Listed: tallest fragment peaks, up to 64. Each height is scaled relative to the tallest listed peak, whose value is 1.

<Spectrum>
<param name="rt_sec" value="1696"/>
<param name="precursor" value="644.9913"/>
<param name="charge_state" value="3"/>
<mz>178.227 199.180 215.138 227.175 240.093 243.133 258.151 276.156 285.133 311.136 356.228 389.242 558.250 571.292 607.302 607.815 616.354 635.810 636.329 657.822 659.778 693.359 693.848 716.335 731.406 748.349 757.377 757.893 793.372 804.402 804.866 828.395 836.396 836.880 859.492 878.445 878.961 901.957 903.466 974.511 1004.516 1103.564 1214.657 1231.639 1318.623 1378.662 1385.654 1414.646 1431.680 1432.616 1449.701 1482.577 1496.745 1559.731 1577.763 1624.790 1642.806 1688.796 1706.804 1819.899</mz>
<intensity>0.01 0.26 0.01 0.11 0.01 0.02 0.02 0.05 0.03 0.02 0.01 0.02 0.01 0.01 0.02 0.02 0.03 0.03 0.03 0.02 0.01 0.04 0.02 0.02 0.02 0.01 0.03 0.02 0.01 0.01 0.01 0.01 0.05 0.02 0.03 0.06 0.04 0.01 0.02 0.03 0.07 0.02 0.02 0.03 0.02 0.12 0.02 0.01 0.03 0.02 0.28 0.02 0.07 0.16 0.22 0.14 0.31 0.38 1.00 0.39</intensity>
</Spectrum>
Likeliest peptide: LLEQAM(+15.99)QEDKDNLIEK, high
PTMs: oxidation on M6
Precursor mass error: +0.5 ppm
Share of listed intensity explained: 78%
Cleavages seen: 13 of 15
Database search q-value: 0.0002
Neutral mass: 1931.952 Da
Stretches of unproven order: D11-N12, E15-K16
Peak labels:
1706.804  y14
1819.899  y15
1688.796  y14-H2O
1642.806  y14-CH4SO
1449.701  y12
199.180  a2
1577.763  y13
1559.731  y13-H2O
1378.662  y11
227.175  b2
276.156  y2
1431.680  y12-H2O
974.511  y8
1231.639  y10
859.492  y7
1103.564  y9
731.406  y6
716.335  b12^2
389.242  y3
607.815  y10-NH3^2
258.151  y2-H2O
607.302  y10-H2O^2
1414.646  b12-NH3

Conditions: The analysed material came from Drosophila melanogaster. Conditions of this sample: strain: S2 cells; material: nuclear extract; extract: immunoprecipitation eluate. Digestion of the proteins employed trypsin. The instrument in this experiment was Orbitrap Fusion Lumos.